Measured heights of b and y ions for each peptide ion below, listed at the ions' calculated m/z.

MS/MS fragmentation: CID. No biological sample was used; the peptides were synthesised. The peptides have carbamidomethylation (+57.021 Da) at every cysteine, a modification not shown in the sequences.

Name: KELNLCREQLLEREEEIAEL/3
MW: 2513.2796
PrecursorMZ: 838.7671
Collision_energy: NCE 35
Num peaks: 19
243.140 4 b4(2+)
332.182 2 y3
586.298 4 b9(2+)
642.840 7 b10(2+)
699.382 6 b11(2+)
703.351 2 y6
763.903 4 b12(2+)
800.907 15 y13(2+)
906.475 13 b14(2+)
970.997 6 b15(2+)
988.495 9 y8
1035.518 30 b16(2+)
1072.536 9 y17(2+)
1092.060 70 b17(2+)
1117.537 2 y9
1127.578 100 b18(2+)
1129.078 50 y18(2+)
1192.100 56 b19(2+)
1193.600 46 y19(2+)

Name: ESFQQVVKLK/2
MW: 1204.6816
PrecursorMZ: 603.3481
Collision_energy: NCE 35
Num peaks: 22
217.082 10 b2
260.197 29 y2
293.718 7 y5(2+)
357.747 5 y6(2+)
364.150 5 b3
388.292 63 y3
421.777 10 y7(2+)
487.360 61 y4
492.209 12 b4
495.311 85 y8(2+)
530.295 12 b9(2+)
538.827 100 y9(2+)
586.429 100 y5
620.267 10 b5
714.487 66 y6
719.336 27 b6
818.404 29 b7
842.546 29 y7
946.499 7 b8
989.614 22 y8
1059.583 80 b9
1076.646 5 y9

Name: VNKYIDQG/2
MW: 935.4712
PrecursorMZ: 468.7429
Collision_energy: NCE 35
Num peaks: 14
204.098 17 y2
214.119 32 b2
319.125 74 y3
342.214 15 b3
367.198 19 b6(2+)
419.209 4 y7(2+)
431.227 68 b7(2+)
432.209 13 y4
505.277 13 b4
595.272 34 y5
618.361 100 b5
723.367 83 y6
733.388 43 b6
837.410 28 y7

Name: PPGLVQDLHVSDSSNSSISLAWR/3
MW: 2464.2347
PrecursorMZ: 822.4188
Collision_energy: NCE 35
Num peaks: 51
316.679 3 y5(2+)
361.198 11 y2
365.218 5 b4
373.221 5 y6(2+)
416.737 3 y7(2+)
432.235 16 y3
460.253 3 y8(2+)
464.287 27 b5
479.261 68 b9(2+)
517.275 8 y9(2+)
528.795 32 b10(2+)
545.319 16 y4
560.791 11 y10(2+)
572.311 22 b11(2+)
592.345 14 b6
604.307 11 y11(2+)
629.825 54 b12(2+)
632.352 46 y5
661.820 11 y12(2+)
673.341 43 b13(2+)
705.336 14 y13(2+)
707.372 100 b7
716.857 16 b14(2+)
745.436 32 y6
754.871 8 y14(2+)
773.878 35 b15(2+)
832.468 27 y7
860.910 3 b17(2+)
879.942 57 y16(2+)
917.453 16 b18(2+)
919.500 27 y8
937.456 11 y17(2+)
957.515 16 b9
960.969 16 b19(2+)
1001.485 5 y18(2+)
1017.511 19 b20(2+)
1033.542 30 y9
1051.019 11 y19(2+)
1053.029 14 b21(2+)
1056.584 14 b10
1107.561 5 y20(2+)
1120.575 24 y10
1136.072 14 y21(2+)
1143.616 11 b11
1146.069 30 b22(2+)
1184.598 14 y22(2+)
1207.607 22 y11
1322.634 8 y12
1345.675 3 b13
1409.666 35 y13
1508.734 8 y14

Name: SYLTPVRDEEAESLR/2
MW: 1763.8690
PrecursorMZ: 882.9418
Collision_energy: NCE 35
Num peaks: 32
251.103 3 b2
288.203 3 y2
364.187 10 b3
375.235 43 y3
465.234 10 b4
466.745 2 b8(2+)
504.278 7 y4
531.267 3 b9(2+)
552.768 9 y9(2+)
575.315 72 y5
602.302 2 y10(2+)
631.307 2 b11(2+)
650.828 14 y11(2+)
661.356 3 b6
695.828 3 b12(2+)
701.352 21 y12(2+)
704.357 41 y6
739.344 5 b13(2+)
757.894 16 y13(2+)
795.886 3 b14(2+)
817.457 29 b7
833.400 97 y7
839.426 16 y14(2+)
932.484 100 b8
948.427 40 y8
1061.526 43 b9
1190.569 88 b10
1261.606 22 b11
1300.649 7 y11
1390.649 79 b12
1477.681 16 b13
1590.765 40 b14

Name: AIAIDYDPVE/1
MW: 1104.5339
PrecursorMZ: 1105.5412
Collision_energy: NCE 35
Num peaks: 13
344.182 9 y3
369.250 3 b4
459.209 12 y4
484.277 9 b5
622.272 7 y5
647.340 18 b6
737.299 9 y6
762.367 100 b7
850.383 22 y7
859.420 5 b8
921.420 18 y8
958.488 79 b9
1034.504 2 y9

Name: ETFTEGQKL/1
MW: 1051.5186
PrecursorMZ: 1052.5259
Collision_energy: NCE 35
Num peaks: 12
378.166 7 b3
388.255 6 y3
445.277 71 y4
479.214 7 b4
574.320 35 y5
608.256 25 b5
665.278 19 b6
675.367 60 y6
793.336 100 b7
822.436 61 y7
921.431 67 b8
923.483 61 y8

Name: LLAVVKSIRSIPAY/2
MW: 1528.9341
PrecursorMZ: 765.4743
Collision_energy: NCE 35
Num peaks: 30
227.175 4 b2
253.118 2 y2
298.213 11 b3
350.171 31 y3
397.281 11 b4
463.255 2 y4
490.834 2 b9(2+)
496.349 7 b5
517.803 3 y9(2+)
534.350 2 b10(2+)
567.338 6 y10(2+)
590.892 9 b11(2+)
616.872 10 y11(2+)
624.444 2 b6
639.419 3 b12(2+)
652.390 15 y12(2+)
674.937 16 b13(2+)
706.388 10 y6
708.932 5 y13(2+)
711.476 5 b7
819.472 10 y7
824.560 2 b8
906.504 53 y8
980.661 6 b9
1034.599 44 y9
1067.693 4 b10
1133.668 33 y10
1180.778 100 b11
1232.736 4 y11
1303.773 5 y12

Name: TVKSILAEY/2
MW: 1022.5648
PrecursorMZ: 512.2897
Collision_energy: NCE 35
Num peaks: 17
182.081 42 y1
201.123 23 b2
311.124 14 y2
329.218 5 b3
357.231 3 b7(2+)
382.161 17 y3
412.232 6 y7(2+)
416.250 1 b4
421.753 34 b8(2+)
461.766 1 y8(2+)
495.245 17 y4
529.334 10 b5
642.419 41 b6
695.361 8 y6
713.456 45 b7
823.456 50 y7
842.498 100 b8

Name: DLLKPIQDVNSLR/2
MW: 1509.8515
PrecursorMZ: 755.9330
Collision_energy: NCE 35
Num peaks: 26
229.118 3 b2
342.202 5 b3
375.235 2 y3
416.220 5 y7(2+)
470.297 1 b4
489.278 3 y4
511.798 2 b9(2+)
521.288 3 y9(2+)
567.350 2 b5
585.336 10 y10(2+)
588.346 8 y5
641.878 6 y11(2+)
668.877 2 b12(2+)
680.434 9 b6
698.420 16 y12(2+)
703.373 3 y6
808.493 2 b7
831.432 4 y7
923.520 6 b8
944.516 3 y8
1022.588 2 b9
1041.569 100 y9
1136.631 2 b10
1169.664 4 y10
1223.663 1 b11
1336.747 2 b12

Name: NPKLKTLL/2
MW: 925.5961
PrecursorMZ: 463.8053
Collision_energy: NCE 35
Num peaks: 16
212.103 4 b2
245.186 8 y2
340.198 7 b3
341.716 24 b6(2+)
346.234 5 y3
358.257 72 y6(2+)
398.258 43 b7(2+)
406.784 100 y7(2+)
453.282 10 b4
474.329 12 y4
581.377 12 b5
587.413 35 y5
682.425 7 b6
715.508 18 y6
795.509 5 b7
812.560 4 y7

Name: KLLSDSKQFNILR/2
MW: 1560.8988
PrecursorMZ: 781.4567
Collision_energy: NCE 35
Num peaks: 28
288.203 4 y2
355.270 6 b3
401.287 3 y3
442.302 4 b4
459.780 2 y7(2+)
503.296 6 y8(2+)
515.330 12 y4
557.329 23 b5
560.809 4 y9(2+)
604.325 10 y10(2+)
644.361 6 b6
660.867 71 y11(2+)
662.398 29 y5
694.401 3 b12(2+)
717.409 70 y12(2+)
772.456 100 b7
790.457 34 y6
900.515 6 b8
918.552 15 y7
1005.584 63 y8
1047.583 5 b9
1120.611 22 y9
1161.626 3 b10
1207.643 46 y10
1274.710 5 b11
1320.727 19 y11
1387.794 11 b12
1433.811 5 y12